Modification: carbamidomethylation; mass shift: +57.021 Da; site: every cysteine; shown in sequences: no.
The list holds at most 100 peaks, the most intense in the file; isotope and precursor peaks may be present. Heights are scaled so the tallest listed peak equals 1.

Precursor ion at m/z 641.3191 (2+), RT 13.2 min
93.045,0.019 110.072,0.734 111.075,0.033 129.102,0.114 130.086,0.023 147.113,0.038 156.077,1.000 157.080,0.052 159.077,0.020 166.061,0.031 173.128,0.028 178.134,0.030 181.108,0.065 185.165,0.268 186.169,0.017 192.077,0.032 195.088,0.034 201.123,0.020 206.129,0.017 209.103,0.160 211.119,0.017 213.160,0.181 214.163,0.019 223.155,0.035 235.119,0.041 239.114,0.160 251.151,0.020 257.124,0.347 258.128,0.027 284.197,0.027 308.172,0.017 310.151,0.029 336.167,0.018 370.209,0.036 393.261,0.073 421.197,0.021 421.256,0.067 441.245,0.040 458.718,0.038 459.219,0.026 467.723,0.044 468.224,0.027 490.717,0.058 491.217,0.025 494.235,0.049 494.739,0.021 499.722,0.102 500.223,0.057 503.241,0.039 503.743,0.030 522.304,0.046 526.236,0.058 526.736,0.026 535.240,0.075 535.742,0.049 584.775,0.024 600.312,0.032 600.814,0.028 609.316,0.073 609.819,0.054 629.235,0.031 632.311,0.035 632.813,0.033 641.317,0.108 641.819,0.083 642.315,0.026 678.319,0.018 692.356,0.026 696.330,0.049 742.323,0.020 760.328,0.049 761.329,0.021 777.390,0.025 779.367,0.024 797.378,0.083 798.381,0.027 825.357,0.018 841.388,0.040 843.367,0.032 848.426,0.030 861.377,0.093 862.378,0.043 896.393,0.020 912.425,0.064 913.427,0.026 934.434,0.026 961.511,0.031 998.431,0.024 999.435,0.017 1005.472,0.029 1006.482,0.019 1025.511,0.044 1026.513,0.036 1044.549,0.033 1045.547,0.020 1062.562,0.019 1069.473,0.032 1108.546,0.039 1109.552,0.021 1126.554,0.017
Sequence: LVAHTGM(+15.99)DALTH
Confidence: 0.99
Formula: C54H88N16O18S
Calculated mass: 1280.6183 Da
Error: +4.2 ppm
Share of listed intensity explained: 86%
Protein's organism: Tepidimicrobium xylanilyticum
Measured neutral mass: 1280.624 Da
Specificity: one end was not made by the enzyme
Residues whose order the peaks leave open: G6-D8
Labelled peaks: y1 = 156.077; immonium H = 110.072; y2 = 257.124; a2 = 185.165; b2 = 213.160; y2-H2O = 239.114; internal-AH = 209.103; p++ = 641.317; y9++ = 499.722; y8 = 861.377; p++ isotope = 641.819; y8-CH4SO = 797.378; y10++ = 535.240; a4 = 393.261; p-CH4SO++ = 609.316; b4 = 421.256; internal-AH-CO = 181.108; b9 = 912.425; y10-H2O++ = 526.236; y9-H2O++ = 490.717; y9++ isotope = 500.223; p-CH4SO++ isotope = 609.819; y1 isotope = 157.080; y7 = 760.328; y10++ isotope = 535.742; y7-CH4SO = 696.330; b5 = 522.304; y9-CH4SO++ = 467.723; b10 = 1025.511; y8 isotope = 862.378; b8 = 841.388; y4 = 441.245; y10-CH4SO++ = 503.241; b11-H2O = 1108.546; y3 = 370.209; b10 isotope = 1026.513; p-H2O++ = 632.311; immonium H isotope = 111.075; p-H2O++ isotope = 632.813; y8-H2O = 843.367; y10 = 1069.473; b10-CH4SO = 961.511; b9-CH4SO = 848.426; y10-CH4SO++ isotope = 503.743; y10-CH4SO = 1005.472; internal-AHT = 310.151; y2 isotope = 258.128; y8-CH4SO isotope = 798.381; b3 = 284.197; y9-CH4SO++ isotope = 468.224; p++ 2nd isotope = 642.315; y9-CH4SO = 934.434; y10-H2O++ isotope = 526.736; b9 isotope = 913.427; b8-CH4SO = 777.390; y9-H2O++ isotope = 491.217; y11++ = 584.775; y9 = 998.431; b8++ = 421.197; b11-H2O isotope = 1109.552; y7 isotope = 761.329; y7-H2O = 742.323; internal-TG = 159.077; b11-CH4SO = 1062.562; y10-CH4SO isotope = 1006.482; b2 isotope = 214.163; a2 isotope = 186.169; b11 = 1126.554; y9 isotope = 999.435; internal-VAH = 308.172

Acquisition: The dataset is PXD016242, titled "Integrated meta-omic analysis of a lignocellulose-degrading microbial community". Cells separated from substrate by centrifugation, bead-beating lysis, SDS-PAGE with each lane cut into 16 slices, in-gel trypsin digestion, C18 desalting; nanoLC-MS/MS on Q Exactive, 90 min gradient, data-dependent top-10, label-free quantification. Experimental condition: organism: SEM1b microbial consortium (Ruminiclostridium thermocellum, Coprothermobacter proteolyticus, Methanothermobacter thermautotrophicus and others); material: cells from culture; medium: spruce cellulose medium; time: 38 h. Enzyme: trypsin. The instrument was Q Exactive, and the fragmentation method was HCD.